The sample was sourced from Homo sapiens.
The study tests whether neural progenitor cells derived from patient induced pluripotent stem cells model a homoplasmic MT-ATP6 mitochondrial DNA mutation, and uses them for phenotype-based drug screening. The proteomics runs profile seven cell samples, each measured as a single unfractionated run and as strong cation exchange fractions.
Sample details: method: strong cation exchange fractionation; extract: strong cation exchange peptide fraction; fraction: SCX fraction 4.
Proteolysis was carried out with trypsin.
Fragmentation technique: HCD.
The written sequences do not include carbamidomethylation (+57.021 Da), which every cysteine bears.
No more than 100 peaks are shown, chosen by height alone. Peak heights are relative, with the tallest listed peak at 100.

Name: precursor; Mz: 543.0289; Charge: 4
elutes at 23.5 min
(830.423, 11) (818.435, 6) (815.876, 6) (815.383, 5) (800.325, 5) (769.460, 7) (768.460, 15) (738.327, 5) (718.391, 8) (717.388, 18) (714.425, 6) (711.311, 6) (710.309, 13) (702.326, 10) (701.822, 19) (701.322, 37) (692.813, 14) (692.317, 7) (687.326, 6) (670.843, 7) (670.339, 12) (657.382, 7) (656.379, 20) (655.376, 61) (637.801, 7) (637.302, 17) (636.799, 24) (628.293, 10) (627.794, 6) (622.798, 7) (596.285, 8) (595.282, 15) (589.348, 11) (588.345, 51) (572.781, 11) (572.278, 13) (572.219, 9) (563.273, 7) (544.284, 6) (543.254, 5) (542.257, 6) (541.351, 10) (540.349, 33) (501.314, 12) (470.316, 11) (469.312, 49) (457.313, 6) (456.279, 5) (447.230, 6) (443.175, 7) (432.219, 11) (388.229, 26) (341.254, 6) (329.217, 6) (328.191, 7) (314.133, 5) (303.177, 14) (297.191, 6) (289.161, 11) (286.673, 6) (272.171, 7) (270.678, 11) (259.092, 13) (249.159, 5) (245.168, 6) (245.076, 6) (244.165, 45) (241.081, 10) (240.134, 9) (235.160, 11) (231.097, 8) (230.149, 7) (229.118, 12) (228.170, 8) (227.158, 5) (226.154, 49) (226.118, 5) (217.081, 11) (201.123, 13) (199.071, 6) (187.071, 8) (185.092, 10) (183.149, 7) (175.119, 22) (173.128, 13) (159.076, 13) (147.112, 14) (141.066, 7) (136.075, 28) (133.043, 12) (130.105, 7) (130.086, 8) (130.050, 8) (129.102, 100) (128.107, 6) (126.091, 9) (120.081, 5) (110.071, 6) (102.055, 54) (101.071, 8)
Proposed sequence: KVTKN[+0.9840]EEPSEEEIDAPKPK
Posterior probability: 99%
Runners-up: -
PTMs: deamidation on N5; Calculated monoisotopic mass: 2168.0849 Da; Precursor error: +0.8 ppm; Intensity explained: 60%; Source protein: Nucleolar RNA helicase 2 (DDX21, Q9NR30); Organism: Homo sapiens; Order not shown by the fragments: K1-V2, P8-E10, P16-K17
Fragment ions: 102.055 = imm(E); 129.102 = y1-H2O; 130.086 = y1-NH3; 130.105 = y1-H2O isotope; 147.112 = y1; 226.154 = y2-H2O; 227.158 = y2-H2O isotope; 228.170 = b2; 235.160 = y4 2+; 244.165 = y2; 245.168 = y2 isotope; 270.678 = y5 2+; 286.673 = b5 2+; 297.191 = internal APK; 314.133 = internal EPS; 328.191 = y6 2+; 329.217 = b3; 443.175 = internal EEPS; 447.230 = y12 3+; 457.313 = b4; 469.312 = y4; 470.316 = y4 isotope; 540.349 = y5; 541.351 = y5 isotope; 563.273 = b10-H2O 2+; 572.219 = internal PSEEE; 572.278 = b10 2+; 572.781 = b10 2+ isotope; 627.794 = b11-H2O 2+; 628.293 = b11-NH3 2+; 636.799 = b11 2+; 637.302 = b11 2+ isotope; 637.801 = b11 2+ 2nd isotope; 655.376 = y6; 656.379 = y6 isotope; 657.382 = y6 2nd isotope; 670.339 = y12 2+; 670.843 = y12 2+ isotope; 692.317 = b12-H2O 2+; 692.813 = b12-NH3 2+; 701.322 = b12 2+; 701.822 = b12 2+ isotope; 702.326 = b12 2+ 2nd isotope; 768.460 = y7; 769.460 = y7 isotope; 815.383 = b14 2+; 830.423 = b7